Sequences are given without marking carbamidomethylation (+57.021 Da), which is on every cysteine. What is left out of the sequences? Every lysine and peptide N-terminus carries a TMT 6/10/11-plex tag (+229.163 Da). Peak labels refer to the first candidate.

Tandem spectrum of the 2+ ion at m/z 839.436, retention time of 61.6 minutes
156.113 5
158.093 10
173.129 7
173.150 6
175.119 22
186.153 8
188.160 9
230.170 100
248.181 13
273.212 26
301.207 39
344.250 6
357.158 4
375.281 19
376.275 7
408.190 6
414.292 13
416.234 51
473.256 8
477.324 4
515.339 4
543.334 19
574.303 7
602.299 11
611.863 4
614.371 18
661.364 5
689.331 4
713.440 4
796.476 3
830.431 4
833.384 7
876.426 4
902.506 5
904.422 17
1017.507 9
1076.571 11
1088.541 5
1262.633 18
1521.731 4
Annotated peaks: 175.119: y1 +R | 661.364: y7 | 902.506: y10 +GAL | 1076.571: y12 +SS | 1262.633: y14 +GE | 301.207: b1 +A | 416.234: b2 +D | 473.256: b3 +G | 602.299: b4 +E | 689.331: b5 +S | 833.384: b7 +SG | 904.422: b8 +A | 1017.507: b9 +L | 1088.541: b10 +A | 158.093: y1-NH3 | 273.212: a1 | 574.303: a4 | 876.426: a8 | 830.431: prec-H2O^2 | 230.170: whole tag
First choice: ADGESSGALAGGTSLR
Estimated confidence: 0.99
Explained intensity: 69% | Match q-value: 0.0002 | Stretches of unproven order: G11-L15

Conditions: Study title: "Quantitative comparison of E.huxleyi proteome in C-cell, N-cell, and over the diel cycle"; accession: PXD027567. The sample originates from Emiliania huxleyi. Cleavage enzyme: trypsin. Fragmentation: HCD; instrument: Q Exactive HF.